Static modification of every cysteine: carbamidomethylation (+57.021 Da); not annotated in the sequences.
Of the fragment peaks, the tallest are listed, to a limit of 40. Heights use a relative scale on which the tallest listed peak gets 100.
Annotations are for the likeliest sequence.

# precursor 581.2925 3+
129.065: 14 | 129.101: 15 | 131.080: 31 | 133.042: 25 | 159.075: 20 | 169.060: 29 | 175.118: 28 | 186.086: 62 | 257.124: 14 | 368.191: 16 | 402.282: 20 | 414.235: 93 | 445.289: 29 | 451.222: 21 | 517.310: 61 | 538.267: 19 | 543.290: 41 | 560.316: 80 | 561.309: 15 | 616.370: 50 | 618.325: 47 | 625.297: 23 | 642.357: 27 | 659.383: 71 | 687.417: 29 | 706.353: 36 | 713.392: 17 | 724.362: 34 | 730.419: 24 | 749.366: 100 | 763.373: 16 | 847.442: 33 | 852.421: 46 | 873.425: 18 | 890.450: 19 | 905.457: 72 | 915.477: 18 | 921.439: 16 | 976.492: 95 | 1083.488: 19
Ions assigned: y1 +R = 175.118 | y3 +VK[Carbamyl] = 445.289 | y4 +D = 560.316 | y5 +V = 659.383 | y6 +A = 730.419 | y7 +C = 890.450 | b2 +SA = 159.075 | b5 +LEH = 538.267 | b6 +S = 625.297 | b7 +V = 724.362 | b8 +Q = 852.421 | b10 +CA = 1083.488 | y4-NH3 = 543.290 | y5-NH3 = 642.357 | y6-NH3 = 713.392 | y7-NH3 = 873.425 | b7-H2O = 706.353 | a2 = 131.080 | C(cam) immonium = 133.042
Candidate: SALEHSVQCAVDVK[Carbamyl]R
Confidence: probable, 90%
Lower-ranked matches: -
PTMs: carbamylation on K14 | Precursor mass error: -1.2 ppm | Share of listed intensity explained: 42% | Bonds covered: 10 of 14 | Protein match: Catalase (Cat, P24270) | Position in protein: 417-431 | Taxon: Mus musculus | Stretches of unproven order: S1-A2, L3-H5, V13-K14

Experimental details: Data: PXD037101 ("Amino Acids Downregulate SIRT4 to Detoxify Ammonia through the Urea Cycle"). The sample analysed here came from Mus musculus. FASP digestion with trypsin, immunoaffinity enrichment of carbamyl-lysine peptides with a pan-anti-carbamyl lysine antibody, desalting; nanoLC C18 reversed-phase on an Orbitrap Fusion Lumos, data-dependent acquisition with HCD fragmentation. The sample: material: liver; extract: carbamyl-lysine peptide immunoenrichment. For digestion, trypsin was used. How were the spectra acquired? On Orbitrap Fusion Lumos, using HCD.